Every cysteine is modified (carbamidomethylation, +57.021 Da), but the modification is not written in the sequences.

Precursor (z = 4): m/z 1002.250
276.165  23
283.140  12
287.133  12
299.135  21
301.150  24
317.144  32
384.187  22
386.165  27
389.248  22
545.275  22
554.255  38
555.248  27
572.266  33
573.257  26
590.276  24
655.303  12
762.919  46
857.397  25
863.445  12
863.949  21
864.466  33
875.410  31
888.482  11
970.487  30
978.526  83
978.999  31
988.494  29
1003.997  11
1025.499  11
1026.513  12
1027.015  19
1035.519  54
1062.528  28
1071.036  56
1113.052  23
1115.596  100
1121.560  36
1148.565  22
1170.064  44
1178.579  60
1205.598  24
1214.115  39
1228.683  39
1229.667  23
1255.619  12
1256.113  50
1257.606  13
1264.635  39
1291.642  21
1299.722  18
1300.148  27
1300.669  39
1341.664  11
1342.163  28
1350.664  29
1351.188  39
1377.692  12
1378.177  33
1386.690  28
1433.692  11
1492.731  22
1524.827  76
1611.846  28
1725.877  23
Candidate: TNTSSVTTTITQATATANTANTENSPQALHNSQFLLTR
Match confidence: 99%
Other possibilities: n/a
Modifications: none | Chemical formula: C166H273N51O64 | Monoisotopic mass: 4004.9675 Da | Intensity explained: 75% | Bonds covered: 19 of 37 | Taxon: Mus musculus | Observed mass: 4004.971 Da | Residues the ladder does not order: T1-T3, S4-V6, T7-A13, N21-E23, P26-Q27, N31-L35, T37-R38
Annotation: 276.165 [y2], 389.248 [y3], 978.526 [y8], 1115.596 [y9], 1228.683 [y10], 1299.722 [y11], 1524.827 [y13], 762.919 [y13^2], 1611.846 [y14], 1725.877 [y15], 863.445 [y15^2], 1035.519 [y18^2], 1071.036 [y19^2], 1121.560 [y20^2], 1178.579 [y21^2], 1214.115 [y22^2], 1264.635 [y23^2], 1300.148 [y24^2], 1350.664 [y25^2], 317.144 [b3], 590.276 [b6], 1026.513 [y18-H2O^2], 1027.015 [y18-NH3^2], 1062.528 [y19-NH3^2], 1113.052 [y20-NH3^2], 1170.064 [y21-NH3^2], 1205.598 [y22-NH3^2], 1255.619 [y23-H2O^2], 1256.113 [y23-NH3^2], 1291.642 [y24-NH3^2], 1341.664 [y25-H2O^2], 1342.163 [y25-NH3^2], 1377.692 [y26-NH3^2], 299.135 [b3-H2O], 386.165 [b4-H2O], 572.266 [b6-H2O], 573.257 [b6-NH3], 875.410 [b9-H2O], 988.494 [b10-H2O], 283.140 [internal TQA-H2O], 287.133 [internal TAN], 301.150 [internal TQA], 384.187 [internal SPQA], 863.949 [y15^2 13C]

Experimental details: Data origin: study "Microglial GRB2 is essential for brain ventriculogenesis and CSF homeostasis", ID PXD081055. Biological source: Mus musculus. Sample conditions: material: whole brain; genotype: wild type (Grb2 fl/fl control). enzyme=trypsin. The instrument in this experiment was Q Exactive Plus; ions were fragmented by HCD.